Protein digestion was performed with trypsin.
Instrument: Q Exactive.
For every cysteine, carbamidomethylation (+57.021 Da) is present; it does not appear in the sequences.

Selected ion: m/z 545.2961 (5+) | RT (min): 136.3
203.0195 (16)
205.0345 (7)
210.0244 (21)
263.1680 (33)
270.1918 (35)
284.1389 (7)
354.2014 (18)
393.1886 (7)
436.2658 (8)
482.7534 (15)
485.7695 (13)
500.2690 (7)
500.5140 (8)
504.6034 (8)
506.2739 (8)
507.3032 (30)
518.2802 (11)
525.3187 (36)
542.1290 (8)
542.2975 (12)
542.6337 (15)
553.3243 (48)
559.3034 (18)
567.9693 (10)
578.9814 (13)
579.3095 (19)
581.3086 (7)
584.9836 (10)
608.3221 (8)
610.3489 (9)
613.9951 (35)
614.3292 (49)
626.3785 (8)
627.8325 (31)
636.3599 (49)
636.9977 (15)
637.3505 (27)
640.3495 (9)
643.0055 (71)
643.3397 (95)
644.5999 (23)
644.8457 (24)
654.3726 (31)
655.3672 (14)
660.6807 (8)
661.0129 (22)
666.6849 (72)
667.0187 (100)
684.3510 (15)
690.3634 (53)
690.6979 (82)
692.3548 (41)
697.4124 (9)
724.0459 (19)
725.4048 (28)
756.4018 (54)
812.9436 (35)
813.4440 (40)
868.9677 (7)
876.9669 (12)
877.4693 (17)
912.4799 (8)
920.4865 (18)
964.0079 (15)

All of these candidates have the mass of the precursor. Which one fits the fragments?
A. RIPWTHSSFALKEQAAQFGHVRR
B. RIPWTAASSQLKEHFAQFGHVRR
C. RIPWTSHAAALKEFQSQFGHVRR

B

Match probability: 0.99
What each peak is: 667.0187 = y(17)^3 isotope, 643.3397 = y(16)^3 isotope, 690.6979 = y(18)^3 isotope, 666.6849 = y(17)^3, 643.0055 = y(16)^3, 756.4018 = y(12)^2, 690.3634 = y(18)^3, 636.3599 = b(5)-H2O, 614.3292 = y(15)^3 isotope, 553.3243 = b(4), 692.3548 = y(11)^2, 813.4440 = y(13)^2 isotope, 613.9951 = y(15)^3, 812.9436 = y(13)^2, 270.1918 = b(2), 654.3726 = b(5), 627.8325 = y(10)^2, 725.4048 = b(6), 637.3505 = b(5)-NH3, 724.0459 = y(19)^3, 559.3034 = y(9)^2, 354.2014 = b(6)-H2O^2, 920.4865 = y(15)^2, 877.4693 = b(15)^2 isotope, 542.6337 = y(13)^3 isotope, 964.0079 = y(16)^2, 485.7695 = y(8)^2, 876.9669 = b(15)^2, 542.2975 = y(13)^3, 697.4124 = a(6), 912.4799 = b(16)^2, 504.6034 = y(12)^3, 626.3785 = a(5), 284.1389 = int. PW